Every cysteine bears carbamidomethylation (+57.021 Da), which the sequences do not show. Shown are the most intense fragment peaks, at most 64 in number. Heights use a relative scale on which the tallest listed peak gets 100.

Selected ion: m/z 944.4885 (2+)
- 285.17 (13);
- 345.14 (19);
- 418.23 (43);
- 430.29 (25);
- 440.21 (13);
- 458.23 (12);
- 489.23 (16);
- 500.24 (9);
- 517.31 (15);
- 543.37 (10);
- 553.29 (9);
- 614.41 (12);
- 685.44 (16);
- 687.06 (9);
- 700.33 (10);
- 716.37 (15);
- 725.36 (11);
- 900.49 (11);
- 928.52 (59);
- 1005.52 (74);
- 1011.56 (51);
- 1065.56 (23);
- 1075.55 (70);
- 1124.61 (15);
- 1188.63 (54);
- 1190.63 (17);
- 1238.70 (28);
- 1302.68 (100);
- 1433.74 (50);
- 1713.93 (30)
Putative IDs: {"TGADLQNLM[Oxidation]NEAAILAAR": 0.90}
Modifications: oxidation on M9
Monoisotopic mass: 1886.9520 Da
Share of listed intensity explained: 49%
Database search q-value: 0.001
Measured neutral mass: 1886.962 Da
Residues whose order the peaks leave open: T1-D4, N10-E11, I14-R18
Interpreted peaks: b4 345.14; b5-H2O 440.21; b5 458.23; y5 543.37; y7 685.44; b7 700.33; y9 928.52; y10-CH4SO 1011.56; y10 1075.55; y11 1188.63; y12 1302.68

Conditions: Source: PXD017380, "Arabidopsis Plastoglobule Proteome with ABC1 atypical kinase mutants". Origin (species): Arabidopsis thaliana. Conditions of this sample: strain: Col-0; time: 2.5 weeks growth; medium: soil, 16 hour photoperiod. The digesting enzyme was trypsin. The data come from Q Exactive.